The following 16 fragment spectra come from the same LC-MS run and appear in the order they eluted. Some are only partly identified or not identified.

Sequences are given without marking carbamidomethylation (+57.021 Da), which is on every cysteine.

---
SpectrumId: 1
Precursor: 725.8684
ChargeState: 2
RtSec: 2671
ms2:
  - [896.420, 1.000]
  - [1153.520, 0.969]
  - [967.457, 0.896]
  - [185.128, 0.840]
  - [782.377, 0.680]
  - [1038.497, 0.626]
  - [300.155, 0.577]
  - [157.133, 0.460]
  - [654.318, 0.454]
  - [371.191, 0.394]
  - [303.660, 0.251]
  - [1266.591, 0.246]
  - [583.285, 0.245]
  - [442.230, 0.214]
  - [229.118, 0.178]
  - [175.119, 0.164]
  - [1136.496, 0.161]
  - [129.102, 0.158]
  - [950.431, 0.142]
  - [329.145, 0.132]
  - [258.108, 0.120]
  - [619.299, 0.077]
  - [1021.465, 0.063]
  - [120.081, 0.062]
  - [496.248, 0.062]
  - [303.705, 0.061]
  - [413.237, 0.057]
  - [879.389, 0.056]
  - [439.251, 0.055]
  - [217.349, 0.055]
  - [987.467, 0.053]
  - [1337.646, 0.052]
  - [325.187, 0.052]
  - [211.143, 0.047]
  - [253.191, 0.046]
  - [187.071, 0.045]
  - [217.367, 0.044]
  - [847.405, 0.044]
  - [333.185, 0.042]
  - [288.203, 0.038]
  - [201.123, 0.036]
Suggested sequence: IAIDAANGAASYSAR
Confidence: 99%
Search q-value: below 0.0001; Species: Streptococcus mutans; Observed mass: 1449.722 Da
Assignments: 157.133 a2 | 175.119 y1 | 185.128 b2 | 187.071 internal DA | 201.123 internal ID-CO | 229.118 internal ID | 258.108 internal DAA | 300.155 internal AID | 333.185 y3 | 371.191 internal AIDA | 413.237 b4 | 496.248 y4 | 583.285 y5 | 654.318 y6 | 782.377 y8 | 879.389 y9-NH3 | 896.420 y9 | 950.431 y10-NH3 | 967.457 y10 | 1021.465 y11-NH3 | 1038.497 y11 | 1136.496 y12-NH3 | 1153.520 y12 | 1266.591 y13 | 1337.646 y14

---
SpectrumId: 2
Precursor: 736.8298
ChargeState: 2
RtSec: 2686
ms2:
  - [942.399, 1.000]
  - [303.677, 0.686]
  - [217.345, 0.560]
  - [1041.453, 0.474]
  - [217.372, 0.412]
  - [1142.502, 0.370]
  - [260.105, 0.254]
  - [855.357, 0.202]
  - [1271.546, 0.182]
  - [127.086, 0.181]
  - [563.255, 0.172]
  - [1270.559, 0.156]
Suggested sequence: AMGATVSYEGEAMR
Confidence: 99%
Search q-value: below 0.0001; Species: Streptococcus mutans; Observed mass: 1471.645 Da
Assignments: 260.105 b3 | 563.255 y5 | 855.357 y7 | 942.399 y8 | 1041.453 y9 | 1142.502 y10 | 1270.559 y12

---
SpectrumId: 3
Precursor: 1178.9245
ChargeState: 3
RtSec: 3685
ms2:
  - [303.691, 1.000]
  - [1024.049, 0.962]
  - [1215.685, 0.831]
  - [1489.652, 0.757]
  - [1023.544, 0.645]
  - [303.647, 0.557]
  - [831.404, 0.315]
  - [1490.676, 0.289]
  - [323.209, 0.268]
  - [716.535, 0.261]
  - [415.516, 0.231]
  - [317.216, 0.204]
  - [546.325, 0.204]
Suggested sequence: KAQQSSSSQSNNNQPPKFEMTPISLSTAQTVAK
Confidence: 60%
Observed mass: 3533.752 Da
Assignments: 317.216 y3 | 546.325 y5 | 1023.544 y19^2 | 1024.049 y19^2+i | 1215.685 y12 | 1489.652 b14

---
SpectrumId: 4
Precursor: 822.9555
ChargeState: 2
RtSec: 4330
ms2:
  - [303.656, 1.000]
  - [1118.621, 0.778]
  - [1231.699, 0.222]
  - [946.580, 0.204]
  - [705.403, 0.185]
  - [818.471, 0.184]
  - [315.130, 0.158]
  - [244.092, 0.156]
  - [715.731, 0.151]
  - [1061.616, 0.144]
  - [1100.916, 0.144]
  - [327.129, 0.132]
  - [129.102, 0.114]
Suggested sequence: VANELGDKINFLGVR
Confidence: 90%
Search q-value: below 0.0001; Species: Streptococcus mutans; Observed mass: 1643.896 Da
Assignments: 244.092 internal NE | 315.130 internal ANE | 705.403 y6 | 946.580 y8 | 1061.616 y9 | 1118.621 y10 | 1231.699 y11

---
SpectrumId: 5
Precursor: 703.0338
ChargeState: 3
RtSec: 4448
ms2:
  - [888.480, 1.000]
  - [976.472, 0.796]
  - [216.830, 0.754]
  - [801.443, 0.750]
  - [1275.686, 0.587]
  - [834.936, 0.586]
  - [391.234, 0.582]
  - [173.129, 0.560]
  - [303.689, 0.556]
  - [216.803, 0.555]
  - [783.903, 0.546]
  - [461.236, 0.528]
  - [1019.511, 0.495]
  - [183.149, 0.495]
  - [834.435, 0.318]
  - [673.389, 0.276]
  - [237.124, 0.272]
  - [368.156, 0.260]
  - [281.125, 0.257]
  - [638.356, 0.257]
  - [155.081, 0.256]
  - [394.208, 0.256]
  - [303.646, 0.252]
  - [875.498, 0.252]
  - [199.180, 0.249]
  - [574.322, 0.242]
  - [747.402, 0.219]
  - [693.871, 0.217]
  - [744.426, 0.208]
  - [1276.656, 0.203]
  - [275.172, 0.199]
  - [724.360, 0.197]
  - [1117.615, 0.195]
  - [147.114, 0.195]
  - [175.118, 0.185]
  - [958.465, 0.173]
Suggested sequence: GDGPITYQGTEIKINEPFK
Confidence: 55%
Could also be: GNGPITYQGTEIKINEPFK at M+1 35%
The fragments do not clearly separate these candidates.
Observed mass: 2106.080 Da
Assignments for the first candidate: 147.114 y1 | 391.234 y3 | 638.356 y11^2 | 693.871 y12-NH3^2 | 747.402 y6 | 783.903 y13^2 | 834.435 y14^2 | 834.936 y14^2+i | 875.498 y7 | 1117.615 y9 | 1275.686 y11
Another precursor seems to contribute: EGAQIKDSFIMSGAVIGEGAK, 3+, precursor 703.36. Ions: 275.172 y3 | 461.236 y5 | 574.322 y6 | 673.389 y7 | 744.426 y8 | 801.443 y9 | 888.480 y10 | 976.472 b9

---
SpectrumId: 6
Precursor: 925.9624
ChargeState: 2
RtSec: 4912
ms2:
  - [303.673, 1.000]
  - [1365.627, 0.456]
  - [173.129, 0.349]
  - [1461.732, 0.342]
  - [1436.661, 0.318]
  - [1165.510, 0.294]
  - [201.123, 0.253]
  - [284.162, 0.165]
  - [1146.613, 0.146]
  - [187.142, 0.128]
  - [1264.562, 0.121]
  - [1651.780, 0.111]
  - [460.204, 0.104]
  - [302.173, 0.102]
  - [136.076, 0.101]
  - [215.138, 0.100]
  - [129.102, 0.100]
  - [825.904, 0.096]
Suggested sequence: KMLINNM(+15.99)QLFEDNPK
Confidence: 40%
Could also be: KM(+15.99)LINNMQLFEDNPK 15%
The fragments leave the site open.
Observed mass: 1849.910 Da
Assignments for the first candidate: 129.102 y1-H2O | 1365.627 y11

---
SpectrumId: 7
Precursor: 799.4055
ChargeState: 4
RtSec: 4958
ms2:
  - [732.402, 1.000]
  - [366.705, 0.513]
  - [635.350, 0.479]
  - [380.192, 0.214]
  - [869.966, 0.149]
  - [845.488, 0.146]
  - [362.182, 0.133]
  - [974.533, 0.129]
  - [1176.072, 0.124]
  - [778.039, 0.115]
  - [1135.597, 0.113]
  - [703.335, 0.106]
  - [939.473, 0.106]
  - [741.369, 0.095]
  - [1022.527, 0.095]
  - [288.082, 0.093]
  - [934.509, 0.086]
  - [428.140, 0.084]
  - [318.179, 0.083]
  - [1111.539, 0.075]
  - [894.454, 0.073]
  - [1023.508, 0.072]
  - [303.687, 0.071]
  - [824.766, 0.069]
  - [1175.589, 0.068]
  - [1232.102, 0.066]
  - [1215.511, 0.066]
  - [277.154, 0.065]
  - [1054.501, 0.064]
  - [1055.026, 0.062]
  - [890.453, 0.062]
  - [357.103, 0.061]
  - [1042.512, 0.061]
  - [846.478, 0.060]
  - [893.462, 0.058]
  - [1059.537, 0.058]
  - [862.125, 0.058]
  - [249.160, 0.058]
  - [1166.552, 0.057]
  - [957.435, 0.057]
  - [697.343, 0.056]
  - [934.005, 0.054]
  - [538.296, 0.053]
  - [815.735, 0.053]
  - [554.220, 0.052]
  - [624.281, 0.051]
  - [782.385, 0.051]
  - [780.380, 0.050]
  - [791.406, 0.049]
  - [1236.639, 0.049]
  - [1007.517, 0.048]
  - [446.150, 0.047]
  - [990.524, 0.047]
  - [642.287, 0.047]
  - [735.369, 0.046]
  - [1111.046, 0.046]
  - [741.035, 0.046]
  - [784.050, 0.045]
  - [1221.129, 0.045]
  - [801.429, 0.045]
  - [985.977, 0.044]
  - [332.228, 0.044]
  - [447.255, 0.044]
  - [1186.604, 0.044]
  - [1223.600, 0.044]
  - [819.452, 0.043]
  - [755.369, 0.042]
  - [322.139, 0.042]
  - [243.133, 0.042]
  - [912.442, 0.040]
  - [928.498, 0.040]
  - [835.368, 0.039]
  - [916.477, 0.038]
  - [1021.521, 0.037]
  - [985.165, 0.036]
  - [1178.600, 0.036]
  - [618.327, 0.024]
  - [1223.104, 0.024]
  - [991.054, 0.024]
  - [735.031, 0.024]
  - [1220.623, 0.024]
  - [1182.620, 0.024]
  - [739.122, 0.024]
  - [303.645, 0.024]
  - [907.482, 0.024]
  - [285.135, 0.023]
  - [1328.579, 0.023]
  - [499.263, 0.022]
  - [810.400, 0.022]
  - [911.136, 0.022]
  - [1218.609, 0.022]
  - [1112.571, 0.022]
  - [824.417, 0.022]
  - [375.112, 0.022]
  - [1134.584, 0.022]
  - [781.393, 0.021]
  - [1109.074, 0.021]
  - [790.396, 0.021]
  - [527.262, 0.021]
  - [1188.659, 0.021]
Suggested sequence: ELHFDISDEELKHRQETIELPPLYSR
Confidence: 99%
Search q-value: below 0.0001; Species: Streptococcus mutans; Observed mass: 3193.593 Da
Assignments: 243.133 b2 | 249.160 internal LY-CO | 277.154 internal LY | 285.135 internal HF | 318.179 y5^2 | 362.182 b3-H2O | 366.705 y6^2 | 380.192 b3 | 499.263 a4 | 527.262 b4 | 538.296 y4 | 618.327 y5-NH3 | 624.281 b5-H2O | 635.350 y5 | 642.287 b5 | 703.335 b17^3 | 732.402 y6 | 741.035 b18^3 | 741.369 b18^3+i | 755.369 b6 | 784.050 b19^3 | 801.429 y13^2 | 845.488 y7 | 869.966 y14^2 | 934.005 y15^2 | 934.509 y15^2+i | 939.473 b15^2 | 957.435 b8 | 974.533 y8 | 1007.517 b25^3 | 1022.527 y25^3 | 1054.501 b17^2 | 1111.046 b18^2 | 1111.539 b18^2+i | 1166.552 b19-H2O^2 | 1188.659 y10 | 1215.511 b10 | 1220.623 y20^2 | 1221.129 y20^2+i | 1223.104 b20-H2O^2 | 1223.600 b20-NH3^2 | 1232.102 b20^2 | 1328.579 b11

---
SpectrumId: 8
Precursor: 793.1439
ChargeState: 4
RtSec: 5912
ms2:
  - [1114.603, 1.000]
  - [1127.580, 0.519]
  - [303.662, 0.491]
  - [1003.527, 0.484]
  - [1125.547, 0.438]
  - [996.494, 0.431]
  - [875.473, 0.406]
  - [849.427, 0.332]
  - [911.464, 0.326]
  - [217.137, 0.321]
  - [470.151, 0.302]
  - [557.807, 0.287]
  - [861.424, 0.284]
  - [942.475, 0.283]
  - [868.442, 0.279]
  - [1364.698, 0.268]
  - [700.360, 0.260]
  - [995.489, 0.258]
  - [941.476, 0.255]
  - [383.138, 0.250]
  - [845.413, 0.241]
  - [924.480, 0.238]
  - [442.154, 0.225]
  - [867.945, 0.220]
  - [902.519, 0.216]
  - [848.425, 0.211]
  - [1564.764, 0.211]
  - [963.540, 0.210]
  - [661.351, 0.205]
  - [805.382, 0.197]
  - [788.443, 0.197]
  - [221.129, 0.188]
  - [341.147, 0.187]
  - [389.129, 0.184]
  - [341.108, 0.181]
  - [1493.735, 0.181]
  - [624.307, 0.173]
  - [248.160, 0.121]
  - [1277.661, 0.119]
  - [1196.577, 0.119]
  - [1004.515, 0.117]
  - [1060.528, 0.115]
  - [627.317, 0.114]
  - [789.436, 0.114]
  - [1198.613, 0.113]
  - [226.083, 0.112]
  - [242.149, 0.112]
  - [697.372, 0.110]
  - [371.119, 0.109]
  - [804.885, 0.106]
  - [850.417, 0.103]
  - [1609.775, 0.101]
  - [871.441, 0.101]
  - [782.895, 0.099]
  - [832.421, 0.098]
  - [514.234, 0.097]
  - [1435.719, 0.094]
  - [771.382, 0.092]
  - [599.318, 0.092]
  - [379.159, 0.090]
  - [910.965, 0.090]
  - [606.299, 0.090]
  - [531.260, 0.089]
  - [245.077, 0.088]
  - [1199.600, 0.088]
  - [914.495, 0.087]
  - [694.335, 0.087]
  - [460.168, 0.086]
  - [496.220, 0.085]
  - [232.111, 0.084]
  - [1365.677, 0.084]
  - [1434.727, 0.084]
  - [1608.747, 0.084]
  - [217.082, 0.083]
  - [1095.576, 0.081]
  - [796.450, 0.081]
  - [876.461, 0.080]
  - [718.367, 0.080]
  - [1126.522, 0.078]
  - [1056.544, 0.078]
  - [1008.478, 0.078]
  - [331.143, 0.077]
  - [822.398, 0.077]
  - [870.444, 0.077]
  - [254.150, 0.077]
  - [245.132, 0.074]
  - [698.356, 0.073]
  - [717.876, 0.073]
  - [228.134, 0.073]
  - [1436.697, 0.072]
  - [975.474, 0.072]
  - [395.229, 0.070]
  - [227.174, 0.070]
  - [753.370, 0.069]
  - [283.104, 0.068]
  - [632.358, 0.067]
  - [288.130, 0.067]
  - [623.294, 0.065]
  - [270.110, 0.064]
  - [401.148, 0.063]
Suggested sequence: MISQYAVAGENGGAVIGTDHAAENITGFFTK
Confidence: 90%
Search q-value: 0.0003; Species: Streptococcus mutans; Observed mass: 3168.546 Da
Assignments: 217.137 a2 | 245.132 b2 | 248.160 y2 | 395.229 y3 | 599.318 y5 | 623.294 b5 | 694.335 b6 | 700.360 y6 | 804.885 y15^2 | 805.382 y15^2+i | 861.424 y16^2 | 910.965 y17^2 | 1056.544 y9 | 1060.528 y21^2 | 1127.580 y10 | 1198.613 y11 | 1608.747 y15

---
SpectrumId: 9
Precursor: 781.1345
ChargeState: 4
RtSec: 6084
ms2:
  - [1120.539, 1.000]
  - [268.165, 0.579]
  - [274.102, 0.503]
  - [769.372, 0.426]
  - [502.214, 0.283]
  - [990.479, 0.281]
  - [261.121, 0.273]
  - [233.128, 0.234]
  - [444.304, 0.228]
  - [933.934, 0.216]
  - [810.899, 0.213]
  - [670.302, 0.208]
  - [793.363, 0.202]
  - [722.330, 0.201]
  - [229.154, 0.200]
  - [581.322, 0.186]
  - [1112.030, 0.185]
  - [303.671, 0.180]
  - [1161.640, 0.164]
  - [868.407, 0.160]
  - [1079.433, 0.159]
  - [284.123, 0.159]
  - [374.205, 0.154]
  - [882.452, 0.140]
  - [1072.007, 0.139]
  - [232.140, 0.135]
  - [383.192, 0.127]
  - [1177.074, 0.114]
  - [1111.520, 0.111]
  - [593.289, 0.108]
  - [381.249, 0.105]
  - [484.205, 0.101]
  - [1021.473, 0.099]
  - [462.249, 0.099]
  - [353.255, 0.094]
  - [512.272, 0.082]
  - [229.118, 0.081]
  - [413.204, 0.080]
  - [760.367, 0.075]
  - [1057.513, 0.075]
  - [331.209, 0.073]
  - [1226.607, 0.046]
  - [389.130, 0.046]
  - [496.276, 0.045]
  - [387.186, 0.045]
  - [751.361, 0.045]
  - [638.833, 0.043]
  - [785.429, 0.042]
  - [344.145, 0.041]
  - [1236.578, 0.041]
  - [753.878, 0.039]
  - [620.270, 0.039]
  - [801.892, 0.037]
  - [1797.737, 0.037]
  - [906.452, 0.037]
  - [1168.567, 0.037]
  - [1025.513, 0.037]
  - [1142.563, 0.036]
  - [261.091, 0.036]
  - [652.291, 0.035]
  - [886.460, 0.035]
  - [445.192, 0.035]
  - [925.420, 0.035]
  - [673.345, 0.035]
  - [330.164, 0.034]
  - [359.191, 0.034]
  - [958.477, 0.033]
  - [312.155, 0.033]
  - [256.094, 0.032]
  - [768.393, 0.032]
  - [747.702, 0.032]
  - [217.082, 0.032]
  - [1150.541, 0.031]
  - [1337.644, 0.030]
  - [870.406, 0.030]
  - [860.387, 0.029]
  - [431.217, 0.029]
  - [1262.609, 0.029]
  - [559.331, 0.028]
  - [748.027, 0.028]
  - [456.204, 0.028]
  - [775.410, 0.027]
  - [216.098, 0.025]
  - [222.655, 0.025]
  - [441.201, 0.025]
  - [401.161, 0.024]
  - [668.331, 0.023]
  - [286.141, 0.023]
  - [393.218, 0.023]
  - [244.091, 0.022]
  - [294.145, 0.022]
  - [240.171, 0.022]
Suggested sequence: TGDLDPAVIPYLMDNTEDFKTPEDIRR
Confidence: 99%
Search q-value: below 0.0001; Species: Streptococcus mutans; Observed mass: 3120.509 Da
Assignments: 216.098 internal NT | 222.655 y3^2 | 229.118 internal DL | 233.128 internal PY-CO | 256.094 b3-H2O | 261.121 internal PY | 268.165 internal PAV | 274.102 b3 | 284.123 internal DPA | 286.141 internal GDL | 344.145 internal DLD | 359.191 a4 | 374.205 internal IPY | 381.249 internal PAVI | 383.192 internal DPAV | 387.186 b4 | 393.218 y6^2 | 444.304 y3 | 484.205 b5-H2O | 502.214 b5 | 559.331 y4 | 581.322 y9^2 | 620.270 internal PYLMD | 638.833 y10^2 | 652.291 b7-H2O | 670.302 b7 | 751.361 b8-H2O | 753.878 y12^2 | 768.393 y6-NH3 | 769.372 b8 | 785.429 y6 | 801.892 y13-H2O^2 | 810.899 y13^2 | 868.407 y14^2 | 882.452 b9 | 886.460 y7 | 925.420 y15-NH3^2 | 933.934 y15^2 | 990.479 y16^2 | 1072.007 y17^2 | 1111.520 y18-H2O^2 | 1112.030 y18-NH3^2 | 1120.539 y18^2 | 1142.563 b11 | 1161.640 y9 | 1168.567 y19-NH3^2 | 1177.074 y19^2 | 1226.607 y20^2

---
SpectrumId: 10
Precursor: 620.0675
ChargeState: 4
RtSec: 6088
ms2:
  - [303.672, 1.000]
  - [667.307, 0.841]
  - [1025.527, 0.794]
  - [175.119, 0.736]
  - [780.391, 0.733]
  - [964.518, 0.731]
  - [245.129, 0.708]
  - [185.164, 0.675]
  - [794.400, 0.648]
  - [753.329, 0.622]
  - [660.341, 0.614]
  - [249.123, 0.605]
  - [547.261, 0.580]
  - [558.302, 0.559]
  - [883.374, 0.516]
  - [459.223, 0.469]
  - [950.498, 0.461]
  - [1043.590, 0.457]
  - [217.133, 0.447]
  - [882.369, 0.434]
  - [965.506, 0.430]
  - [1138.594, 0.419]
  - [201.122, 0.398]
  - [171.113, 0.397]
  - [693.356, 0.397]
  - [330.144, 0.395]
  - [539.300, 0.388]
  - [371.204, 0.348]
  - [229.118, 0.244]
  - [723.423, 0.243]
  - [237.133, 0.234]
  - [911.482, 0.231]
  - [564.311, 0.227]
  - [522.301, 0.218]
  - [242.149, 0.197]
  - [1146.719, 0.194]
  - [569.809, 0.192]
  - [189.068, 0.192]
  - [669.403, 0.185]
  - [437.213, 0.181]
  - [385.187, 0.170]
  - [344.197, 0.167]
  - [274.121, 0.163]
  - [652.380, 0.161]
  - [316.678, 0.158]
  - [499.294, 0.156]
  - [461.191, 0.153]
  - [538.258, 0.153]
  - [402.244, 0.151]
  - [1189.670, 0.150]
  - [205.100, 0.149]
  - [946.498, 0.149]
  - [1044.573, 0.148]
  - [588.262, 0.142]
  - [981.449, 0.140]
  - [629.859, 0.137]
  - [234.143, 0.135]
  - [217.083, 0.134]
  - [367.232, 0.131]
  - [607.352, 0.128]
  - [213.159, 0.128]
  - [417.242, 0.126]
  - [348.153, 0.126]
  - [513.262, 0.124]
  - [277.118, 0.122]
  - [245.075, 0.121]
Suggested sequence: MTPFVDEVETDGLGGLFGIKHSK
Confidence: 90%
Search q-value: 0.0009; Species: Streptococcus mutans; Observed mass: 2476.241 Da
Assignments: 205.100 a2 | 234.143 y2 | 330.144 b3 | 371.204 y3 | 499.294 y4 | 522.301 y10^2 | 607.352 y12^2 | 652.380 y6-NH3 | 669.403 y6 | 1043.590 y10

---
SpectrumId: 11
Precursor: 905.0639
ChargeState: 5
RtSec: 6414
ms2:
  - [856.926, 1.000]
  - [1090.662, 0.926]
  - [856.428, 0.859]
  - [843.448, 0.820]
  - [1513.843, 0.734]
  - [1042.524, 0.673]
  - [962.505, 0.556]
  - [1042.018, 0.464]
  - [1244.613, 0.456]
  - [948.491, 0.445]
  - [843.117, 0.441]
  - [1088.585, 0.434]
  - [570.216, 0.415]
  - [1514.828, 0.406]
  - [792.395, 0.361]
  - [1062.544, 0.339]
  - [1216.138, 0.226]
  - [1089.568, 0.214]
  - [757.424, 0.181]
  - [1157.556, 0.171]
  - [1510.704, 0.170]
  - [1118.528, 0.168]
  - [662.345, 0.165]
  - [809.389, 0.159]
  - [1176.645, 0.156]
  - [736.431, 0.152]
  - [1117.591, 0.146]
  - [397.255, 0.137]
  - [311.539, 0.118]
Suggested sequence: RADFGYVINAHPELQVILTADDPNNEDPQLISQEIAHHIK
Confidence: 60%
Observed mass: 4520.283 Da
Assignments: 397.255 y3 | 570.216 internal PNNED | 757.424 y13^2 | 792.395 b14^2 | 809.389 b7 | 856.428 b15^2 | 856.926 b15^2+i | 962.505 b17^2 | 1244.613 b11 | 1513.843 y13

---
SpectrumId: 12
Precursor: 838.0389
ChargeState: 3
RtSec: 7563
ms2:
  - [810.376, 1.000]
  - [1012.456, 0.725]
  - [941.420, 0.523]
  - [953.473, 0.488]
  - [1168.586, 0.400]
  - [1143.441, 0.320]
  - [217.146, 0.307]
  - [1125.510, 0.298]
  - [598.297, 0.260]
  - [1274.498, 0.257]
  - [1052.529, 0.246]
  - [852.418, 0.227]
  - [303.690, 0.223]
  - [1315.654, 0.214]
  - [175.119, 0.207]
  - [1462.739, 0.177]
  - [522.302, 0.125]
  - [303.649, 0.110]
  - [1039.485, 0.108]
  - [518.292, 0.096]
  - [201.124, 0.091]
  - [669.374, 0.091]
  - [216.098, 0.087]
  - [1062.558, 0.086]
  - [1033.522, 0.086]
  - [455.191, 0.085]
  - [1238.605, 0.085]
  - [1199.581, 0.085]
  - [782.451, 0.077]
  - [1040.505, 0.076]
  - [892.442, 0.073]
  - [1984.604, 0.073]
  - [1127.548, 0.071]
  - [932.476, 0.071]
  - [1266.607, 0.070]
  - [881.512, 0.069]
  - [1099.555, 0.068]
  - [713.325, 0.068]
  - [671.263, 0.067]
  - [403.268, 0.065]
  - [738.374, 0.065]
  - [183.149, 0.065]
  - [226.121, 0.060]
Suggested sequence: GGTGAEPDTGDGAGMLLAMPDEFFR
Confidence: 90%
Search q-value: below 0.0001; Observed mass: 2511.095 Da
Assignments: 175.119 y1 | 216.098 b3 | 455.191 b6-H2O | 598.297 y4 | 713.325 y5 | 810.376 y6 | 941.420 y7 | 1012.456 y8 | 1274.498 b15
Another precursor seems to contribute: LGDRVQLVGDDFFVTNTDYLAR, 3+, precursor 838.76. Ions: 522.302 y4 | 738.374 y6 | 782.451 b7 | 852.418 y7 | 953.473 y8 | 1462.739 b13

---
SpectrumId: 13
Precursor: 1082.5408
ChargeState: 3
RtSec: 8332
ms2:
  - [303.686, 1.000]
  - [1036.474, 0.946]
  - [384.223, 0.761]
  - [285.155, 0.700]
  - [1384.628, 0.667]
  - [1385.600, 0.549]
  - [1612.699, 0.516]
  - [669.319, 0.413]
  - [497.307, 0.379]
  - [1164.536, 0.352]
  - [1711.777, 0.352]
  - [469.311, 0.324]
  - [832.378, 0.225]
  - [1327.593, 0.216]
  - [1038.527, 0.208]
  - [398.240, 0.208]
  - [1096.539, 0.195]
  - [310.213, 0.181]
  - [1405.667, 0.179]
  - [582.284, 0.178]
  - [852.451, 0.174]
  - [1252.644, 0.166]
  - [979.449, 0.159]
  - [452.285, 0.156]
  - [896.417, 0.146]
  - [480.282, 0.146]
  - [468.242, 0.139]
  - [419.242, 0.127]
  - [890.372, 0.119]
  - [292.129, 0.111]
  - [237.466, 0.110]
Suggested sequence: IVNGIPVISQVNNWVDIGYQGFYSNASYK
Confidence: 90%
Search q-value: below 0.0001; Observed mass: 3244.601 Da
Assignments: 285.155 internal NGI | 292.129 internal YQ | 310.213 internal IPV | 384.223 b4 | 468.242 y4 | 469.311 a5 | 480.282 b5-NH3 | 497.307 b5 | 582.284 y5 | 669.319 y6 | 832.378 y7 | 979.449 y8 | 1036.474 y9 | 1164.536 y10 | 1327.593 y11 | 1384.628 y12 | 1612.699 y14 | 1711.777 y15

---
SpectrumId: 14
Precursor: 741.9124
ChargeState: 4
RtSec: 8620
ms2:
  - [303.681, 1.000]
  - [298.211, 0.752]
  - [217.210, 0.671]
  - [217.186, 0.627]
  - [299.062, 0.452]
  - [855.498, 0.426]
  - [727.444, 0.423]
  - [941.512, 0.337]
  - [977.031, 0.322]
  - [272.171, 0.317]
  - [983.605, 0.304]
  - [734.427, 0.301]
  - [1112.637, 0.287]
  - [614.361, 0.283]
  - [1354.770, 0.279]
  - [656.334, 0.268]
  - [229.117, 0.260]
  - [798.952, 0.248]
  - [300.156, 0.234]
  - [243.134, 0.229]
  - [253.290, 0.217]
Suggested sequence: AILVTNSAELADAVELEIEKQLQTLPR
Confidence: 90%
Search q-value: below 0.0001; Species: Streptococcus mutans; Observed mass: 2963.620 Da
Assignments: 229.117 internal VE | 243.134 internal EL | 272.171 y2 | 298.211 b3 | 300.156 internal LAD | 614.361 y5 | 727.444 y6 | 734.427 y12^2 | 798.952 y13^2 | 855.498 y7 | 941.512 y16^2 | 977.031 y17^2 | 983.605 y8 | 1112.637 y9 | 1354.770 y11

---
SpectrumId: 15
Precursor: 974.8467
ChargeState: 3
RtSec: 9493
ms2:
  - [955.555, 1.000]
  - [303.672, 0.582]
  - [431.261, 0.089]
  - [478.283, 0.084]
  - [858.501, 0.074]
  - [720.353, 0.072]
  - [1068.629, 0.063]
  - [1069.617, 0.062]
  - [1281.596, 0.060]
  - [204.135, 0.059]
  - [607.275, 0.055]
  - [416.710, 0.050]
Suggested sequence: VGADTYIWEFVSGSSAALLPGVTGIGGLGK
Confidence: 90%
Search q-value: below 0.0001; Species: Streptococcus mutans; Observed mass: 2921.518 Da
Assignments: 204.135 y2 | 431.261 y5 | 478.283 y11^2 | 607.275 b6 | 720.353 b7 | 858.501 y10 | 955.555 y11 | 1068.629 y12 | 1281.596 b11

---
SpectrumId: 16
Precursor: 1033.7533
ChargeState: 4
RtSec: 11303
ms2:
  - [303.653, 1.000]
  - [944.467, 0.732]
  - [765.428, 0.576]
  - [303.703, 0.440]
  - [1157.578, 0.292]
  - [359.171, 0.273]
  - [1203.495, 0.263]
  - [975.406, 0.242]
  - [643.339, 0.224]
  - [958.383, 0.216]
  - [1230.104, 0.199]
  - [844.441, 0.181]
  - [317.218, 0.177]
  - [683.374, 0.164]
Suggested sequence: QLSDDDIMGVEIPNFPPLVFEFDENLNVTAEYYLGK
Confidence: 60%
Observed mass: 4130.984 Da
Assignments: 317.218 y3 | 359.171 internal PNF | 643.339 y5 | 683.374 internal PPLVFE | 944.467 y8 | 958.383 b9-NH3 | 975.406 b9 | 1157.578 y10 | 1203.495 b11

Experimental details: The sample was obtained from Streptococcus mutans serotype C. Streptococcus mutans wild type and deletion mutants of sortase A and the 4'-phosphopantetheinyl transferase Sfp were compared. These runs are the proteomes of cytoplasmic membrane preparations from each strain. The design tests how the gene deletions change the membrane proteome. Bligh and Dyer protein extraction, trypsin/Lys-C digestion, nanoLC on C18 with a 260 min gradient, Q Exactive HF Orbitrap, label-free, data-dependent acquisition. Conditions of this sample: material: cytoplasmic membrane; medium: Terleckyj defined medium; genotype: wild type. The protease here was trypsin. Spectra were acquired on Q Exactive HF.